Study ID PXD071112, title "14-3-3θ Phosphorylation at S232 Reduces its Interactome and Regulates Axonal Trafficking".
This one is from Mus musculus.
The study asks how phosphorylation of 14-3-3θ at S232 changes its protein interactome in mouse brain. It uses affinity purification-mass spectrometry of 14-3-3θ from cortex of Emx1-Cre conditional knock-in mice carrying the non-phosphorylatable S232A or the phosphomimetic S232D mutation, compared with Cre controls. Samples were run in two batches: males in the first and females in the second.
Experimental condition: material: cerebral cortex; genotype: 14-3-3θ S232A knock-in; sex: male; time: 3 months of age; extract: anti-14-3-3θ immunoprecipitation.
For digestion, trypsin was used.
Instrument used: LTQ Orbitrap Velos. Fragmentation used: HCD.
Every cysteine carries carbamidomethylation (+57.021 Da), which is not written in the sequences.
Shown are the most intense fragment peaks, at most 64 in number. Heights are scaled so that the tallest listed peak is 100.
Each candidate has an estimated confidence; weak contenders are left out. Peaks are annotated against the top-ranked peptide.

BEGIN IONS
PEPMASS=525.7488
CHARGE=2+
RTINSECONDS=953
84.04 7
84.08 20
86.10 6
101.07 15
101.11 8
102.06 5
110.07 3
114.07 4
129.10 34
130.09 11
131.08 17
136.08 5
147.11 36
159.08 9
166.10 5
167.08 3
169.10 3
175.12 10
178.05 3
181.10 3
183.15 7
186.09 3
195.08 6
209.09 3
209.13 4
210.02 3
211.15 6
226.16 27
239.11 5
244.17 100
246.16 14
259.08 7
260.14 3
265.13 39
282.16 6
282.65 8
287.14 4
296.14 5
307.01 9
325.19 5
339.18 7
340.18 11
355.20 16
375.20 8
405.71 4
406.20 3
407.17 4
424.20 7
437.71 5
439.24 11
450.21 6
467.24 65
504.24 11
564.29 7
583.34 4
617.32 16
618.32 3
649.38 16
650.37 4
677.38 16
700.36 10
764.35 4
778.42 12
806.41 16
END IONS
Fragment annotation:
- 175.12: y1
- 246.16: y2
- 375.20: y3
- 504.24: y4
- 617.32: y5
- 764.35: y6
- 159.08: b2
- 287.14: b3
- 700.36: y6-CH4SO
- 437.71: y7-H2O++
- 131.08: a2
- 84.04: Imm-E-H2O
- 86.10: Imm-L/I
- 101.07: Imm-Q
- 102.06: Imm-E
Best match: SAQM(ox)LEEAR
ID confidence: 90%
Modified residues: oxidation on M4; Elemental formula: C41H71N13O17S; Theoretical neutral mass: 1049.4812 Da; Error: +1.8 ppm; Explained intensity: 19%; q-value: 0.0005; Measured neutral mass: 1049.483 Da; Residues whose order the peaks leave open: S1-A2